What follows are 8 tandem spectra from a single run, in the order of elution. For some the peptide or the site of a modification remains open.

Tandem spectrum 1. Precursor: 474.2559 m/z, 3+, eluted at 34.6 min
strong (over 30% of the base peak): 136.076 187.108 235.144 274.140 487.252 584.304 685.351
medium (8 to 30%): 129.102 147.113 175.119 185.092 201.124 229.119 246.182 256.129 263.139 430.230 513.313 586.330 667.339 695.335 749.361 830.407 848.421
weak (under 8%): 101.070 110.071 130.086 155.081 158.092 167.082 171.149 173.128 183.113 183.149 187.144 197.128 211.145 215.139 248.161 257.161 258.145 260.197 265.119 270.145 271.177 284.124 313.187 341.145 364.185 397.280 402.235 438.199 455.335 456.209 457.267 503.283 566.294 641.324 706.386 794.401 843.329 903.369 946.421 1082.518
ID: unassigned
Seems to contain ions of: VYTPGPGEK/2 at m/z 474.25, with 147.113 y1+ | 263.139 b2+ | 364.185 b3+ | 430.230 y4+ | 487.252 y5+ | 584.304 y6+ | 685.351 y7+

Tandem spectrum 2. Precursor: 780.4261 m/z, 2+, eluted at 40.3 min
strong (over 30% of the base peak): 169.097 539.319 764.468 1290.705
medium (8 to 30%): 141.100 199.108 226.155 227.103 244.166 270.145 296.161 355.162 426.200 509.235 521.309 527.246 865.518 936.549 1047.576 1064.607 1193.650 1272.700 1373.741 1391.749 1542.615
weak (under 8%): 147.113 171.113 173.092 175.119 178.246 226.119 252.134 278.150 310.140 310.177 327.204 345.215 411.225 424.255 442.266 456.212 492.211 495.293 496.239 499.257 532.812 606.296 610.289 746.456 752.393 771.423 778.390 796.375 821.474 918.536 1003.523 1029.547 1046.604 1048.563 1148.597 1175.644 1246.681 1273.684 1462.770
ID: no peptide assigned

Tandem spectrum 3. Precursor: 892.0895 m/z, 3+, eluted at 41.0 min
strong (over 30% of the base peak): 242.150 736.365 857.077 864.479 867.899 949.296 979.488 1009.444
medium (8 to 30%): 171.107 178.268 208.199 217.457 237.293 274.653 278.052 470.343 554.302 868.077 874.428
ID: none found

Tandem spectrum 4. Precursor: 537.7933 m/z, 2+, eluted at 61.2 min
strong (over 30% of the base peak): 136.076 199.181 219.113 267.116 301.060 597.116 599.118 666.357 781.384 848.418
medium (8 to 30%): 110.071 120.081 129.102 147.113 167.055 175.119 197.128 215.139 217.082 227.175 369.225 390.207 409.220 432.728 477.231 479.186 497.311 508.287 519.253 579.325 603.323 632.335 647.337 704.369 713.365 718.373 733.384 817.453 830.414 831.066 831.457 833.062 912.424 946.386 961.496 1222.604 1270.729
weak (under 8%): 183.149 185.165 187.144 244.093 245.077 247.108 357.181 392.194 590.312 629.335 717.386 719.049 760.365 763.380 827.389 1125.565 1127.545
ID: LLDTLESAGR
Match probability: 0.99
Not ruled out: -
Modified residues: none
Molecular formula: C45H79N13O17
Source protein: Dynein regulatory complex subunit 4 (g.15057, A0A1B6GNZ4)
Stretches of unproven order: S7-G9
Marked peaks: 848.418 y8+ | 199.181 a2+ | 733.384 y7+ | 175.119 y1+ | 519.253 y5+ | 961.496 y9+ | 390.207 y4+ | 227.175 b2+ | 632.335 y6+
Probable co-eluting peptide: YMDSAVFSR/2 at m/z 538.25, with 409.220 y3+ | 508.287 y4+ | 579.325 y5+ | 666.357 y6+ | 781.384 y7+ | 912.424 y8+

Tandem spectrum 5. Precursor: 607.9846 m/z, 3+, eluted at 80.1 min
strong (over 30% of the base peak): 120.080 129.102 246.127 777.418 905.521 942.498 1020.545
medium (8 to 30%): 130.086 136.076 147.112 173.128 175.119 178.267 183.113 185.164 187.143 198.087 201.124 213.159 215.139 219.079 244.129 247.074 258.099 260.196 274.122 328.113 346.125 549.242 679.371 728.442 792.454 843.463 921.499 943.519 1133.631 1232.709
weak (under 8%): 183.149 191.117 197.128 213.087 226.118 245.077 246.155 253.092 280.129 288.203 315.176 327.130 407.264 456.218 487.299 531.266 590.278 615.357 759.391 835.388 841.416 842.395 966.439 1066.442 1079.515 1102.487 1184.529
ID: MDETIVIDKPSFALSR
Match probability: 0.90
Not ruled out: -
Modified residues: none
Molecular formula: C80H132N20O26S
Stretches of unproven order: M1-D2, E3-I5, P10-S15
Marked peaks: 777.418 y7+ | 905.521 y8+ | 120.080 F immonium | 1020.545 y9+ | 175.119 y1+ | 1133.631 y10+ | 247.074 b2+ | 328.113 int(DET-H2O) | 346.125 int(DET) | 1232.709 y11+ | 219.079 a2+

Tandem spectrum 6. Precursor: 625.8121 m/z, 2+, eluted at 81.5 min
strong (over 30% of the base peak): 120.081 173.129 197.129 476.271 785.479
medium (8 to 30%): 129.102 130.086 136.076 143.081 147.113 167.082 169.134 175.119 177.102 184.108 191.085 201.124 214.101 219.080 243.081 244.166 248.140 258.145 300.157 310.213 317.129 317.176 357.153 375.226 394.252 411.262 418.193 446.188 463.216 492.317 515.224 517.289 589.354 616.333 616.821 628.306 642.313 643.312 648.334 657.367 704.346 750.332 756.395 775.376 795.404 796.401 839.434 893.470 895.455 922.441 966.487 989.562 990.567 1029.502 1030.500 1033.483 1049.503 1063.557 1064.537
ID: SIQFFLGTHNS
Match probability: 0.95
Not ruled out: -
Modified residues: none
Molecular formula: C57H83N15O17
Stretches of unproven order: S1-I2, G7-T8, H9-S11
Marked peaks: 120.081 F immonium | 173.129 a2+ | 775.376 y7+ | 922.441 y8+ | 201.124 b2+ | 515.224 y5+ | 357.153 y3+ | 628.306 y6+ | 1033.483 y9-NH3+

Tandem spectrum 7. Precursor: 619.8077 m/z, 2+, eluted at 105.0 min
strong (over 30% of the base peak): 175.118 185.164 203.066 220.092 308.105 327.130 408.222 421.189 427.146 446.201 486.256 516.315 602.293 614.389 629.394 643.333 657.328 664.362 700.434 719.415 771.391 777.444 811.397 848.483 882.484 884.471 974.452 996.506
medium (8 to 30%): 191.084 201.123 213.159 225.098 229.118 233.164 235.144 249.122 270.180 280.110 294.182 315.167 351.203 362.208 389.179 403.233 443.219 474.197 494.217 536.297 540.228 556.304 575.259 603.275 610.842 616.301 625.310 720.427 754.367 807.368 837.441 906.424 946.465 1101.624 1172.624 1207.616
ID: unidentified

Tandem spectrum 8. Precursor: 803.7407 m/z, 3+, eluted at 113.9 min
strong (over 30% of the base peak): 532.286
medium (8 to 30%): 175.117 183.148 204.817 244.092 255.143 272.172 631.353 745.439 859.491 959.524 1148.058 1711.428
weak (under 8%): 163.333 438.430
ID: unidentified

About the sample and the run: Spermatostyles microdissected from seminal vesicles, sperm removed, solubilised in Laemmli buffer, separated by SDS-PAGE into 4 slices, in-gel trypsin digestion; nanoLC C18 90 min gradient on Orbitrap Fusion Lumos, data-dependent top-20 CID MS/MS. Sample conditions: organism: Cuerna striata; material: spermatostyles (pooled from several males); extract: SDS-PAGE gel slice, in-gel tryptic digest; fraction: gel slice 2. Peptides were produced with trypsin as the protease. The instrument in this experiment was Orbitrap Fusion Lumos.